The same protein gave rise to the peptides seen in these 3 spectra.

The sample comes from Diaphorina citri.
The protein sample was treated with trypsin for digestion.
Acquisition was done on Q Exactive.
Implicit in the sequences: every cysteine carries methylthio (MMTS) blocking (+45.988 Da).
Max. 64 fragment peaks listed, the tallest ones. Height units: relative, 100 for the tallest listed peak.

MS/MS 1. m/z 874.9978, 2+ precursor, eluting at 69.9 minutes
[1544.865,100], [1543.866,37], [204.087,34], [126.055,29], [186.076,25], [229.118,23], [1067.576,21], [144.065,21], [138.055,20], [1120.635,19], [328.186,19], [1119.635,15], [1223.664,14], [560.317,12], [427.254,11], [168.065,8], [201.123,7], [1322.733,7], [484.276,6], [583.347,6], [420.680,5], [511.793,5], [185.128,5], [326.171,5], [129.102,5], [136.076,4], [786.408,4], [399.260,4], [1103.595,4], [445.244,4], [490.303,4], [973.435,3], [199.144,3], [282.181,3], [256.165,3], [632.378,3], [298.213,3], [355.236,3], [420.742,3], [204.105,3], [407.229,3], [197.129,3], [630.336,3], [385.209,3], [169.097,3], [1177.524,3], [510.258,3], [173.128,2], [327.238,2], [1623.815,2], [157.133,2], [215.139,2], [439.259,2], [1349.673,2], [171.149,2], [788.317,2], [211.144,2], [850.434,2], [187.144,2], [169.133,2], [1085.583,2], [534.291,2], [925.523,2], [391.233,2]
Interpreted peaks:
ion	m/z
y1-H2O	129.102
imm(Y)	136.076
a2	201.123
b2	229.118
internal VVG	256.165
internal PAI	282.181
internal VVV	298.213
b3	328.186
internal VVVG	355.236
a4	399.260
b4	427.254
internal PAIY	445.244
y4	510.258
y9^2+	534.291
b6	583.347
y6	786.408
y9	1067.576
y11	1223.664
y12	1322.733
Best candidate: VEVVVGVPAIYLEYAK
Certainty: 99%

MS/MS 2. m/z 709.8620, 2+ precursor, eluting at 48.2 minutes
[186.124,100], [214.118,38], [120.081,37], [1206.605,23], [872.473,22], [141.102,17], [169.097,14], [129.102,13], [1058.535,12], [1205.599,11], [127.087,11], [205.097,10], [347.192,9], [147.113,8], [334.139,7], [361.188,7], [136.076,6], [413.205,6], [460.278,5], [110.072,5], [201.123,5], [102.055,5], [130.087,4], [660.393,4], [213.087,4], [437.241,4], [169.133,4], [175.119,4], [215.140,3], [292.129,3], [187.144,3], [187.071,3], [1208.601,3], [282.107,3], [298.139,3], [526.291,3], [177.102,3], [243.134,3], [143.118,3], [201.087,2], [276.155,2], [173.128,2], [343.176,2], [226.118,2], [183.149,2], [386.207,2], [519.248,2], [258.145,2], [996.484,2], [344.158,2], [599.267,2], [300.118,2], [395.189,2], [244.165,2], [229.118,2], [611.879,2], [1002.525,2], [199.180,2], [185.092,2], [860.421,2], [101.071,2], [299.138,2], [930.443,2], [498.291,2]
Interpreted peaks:
ion	m/z
imm(E)	102.055
imm(F)	120.081
y1-H2O	129.102
y1-NH3	130.087
y1	147.113
internal SL-CO	173.128
internal FG-CO	177.102
internal PD-CO	185.092
a2	186.124
internal GE	187.071
internal AE	201.087
internal SL	201.123
internal FG	205.097
internal PD	213.087
b2	214.118
y2-H2O	258.145
y2	276.155
internal PDS-H2O	282.107
internal PDS	300.118
internal FGE	334.139
b3-H2O	343.176
b3-NH3	344.158
y3	347.192
b3	361.188
internal PDSL	413.205
y4	460.278
internal PDSLI	526.291
y6	660.393
y8	872.473
y10	1058.535
y11	1205.599
Best candidate: NVFGEPDSLIAEK
Certainty: 99%

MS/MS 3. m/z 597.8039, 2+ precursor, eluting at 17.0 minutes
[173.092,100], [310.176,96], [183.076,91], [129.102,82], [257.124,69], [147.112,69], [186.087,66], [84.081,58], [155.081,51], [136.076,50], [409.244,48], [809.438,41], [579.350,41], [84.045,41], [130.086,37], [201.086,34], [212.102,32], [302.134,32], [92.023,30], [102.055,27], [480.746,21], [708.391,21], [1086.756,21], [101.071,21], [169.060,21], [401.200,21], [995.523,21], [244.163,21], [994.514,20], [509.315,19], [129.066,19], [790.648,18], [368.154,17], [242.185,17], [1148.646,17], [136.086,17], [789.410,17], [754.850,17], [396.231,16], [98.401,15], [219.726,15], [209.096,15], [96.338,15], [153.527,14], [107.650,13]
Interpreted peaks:
ion	m/z
imm(E-H2O)	84.045
imm(K-NH3)	84.081
imm(Q)	101.071
a1	102.055
internal AG	129.066
y1-H2O	129.102
y1-NH3	130.086
imm(Y)	136.076
y1	147.112
a2	173.092
b2-H2O	183.076
internal GQ	186.087
b2	201.086
internal AGQ	257.124
internal TEA	302.134
y2	310.176
b4-H2O	368.154
internal TEAV	401.200
y3	409.244
y5	579.350
y6	708.391
y7	809.438
y9	994.514
y9 isotope	995.523
Best candidate: EAGQTEAVVYK
Certainty: 99%

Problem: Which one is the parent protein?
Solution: Triosephosphate isomerase (LOC103511512, A0A1S4EEH3).

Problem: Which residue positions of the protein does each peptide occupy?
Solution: VEVVVGVPAIYLEYAK (36-51), NVFGEPDSLIAEK (99-111), EAGQTEAVVYK (134-144).

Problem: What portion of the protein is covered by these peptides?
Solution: 40 of 149 residues (27%).